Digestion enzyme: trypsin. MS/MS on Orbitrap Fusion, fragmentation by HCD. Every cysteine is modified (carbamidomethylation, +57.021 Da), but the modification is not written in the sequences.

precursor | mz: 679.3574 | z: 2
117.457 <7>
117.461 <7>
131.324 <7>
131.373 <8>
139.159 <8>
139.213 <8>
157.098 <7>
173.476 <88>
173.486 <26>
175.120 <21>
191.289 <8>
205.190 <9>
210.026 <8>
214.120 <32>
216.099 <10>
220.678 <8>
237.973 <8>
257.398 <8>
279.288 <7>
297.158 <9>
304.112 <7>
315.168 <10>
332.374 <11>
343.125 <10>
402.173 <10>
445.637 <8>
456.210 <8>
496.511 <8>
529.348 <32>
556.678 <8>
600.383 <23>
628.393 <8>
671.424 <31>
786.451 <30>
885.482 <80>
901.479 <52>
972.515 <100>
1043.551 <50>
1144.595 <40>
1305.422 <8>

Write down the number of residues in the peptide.
14 residues.

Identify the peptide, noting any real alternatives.
VNTAADDAAGLAIR (prob. 99%)

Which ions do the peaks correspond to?
972.515 -> y10, 901.479 -> y9, 1043.551 -> y11, 1144.595 -> y12, 214.120 -> b2, 529.348 -> y5, 671.424 -> y7, 786.451 -> y8, 600.383 -> y6, 175.120 -> y1, 315.168 -> b3, 216.099 -> NT internal, 297.158 -> b3-H2O

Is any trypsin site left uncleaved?
No missed sites.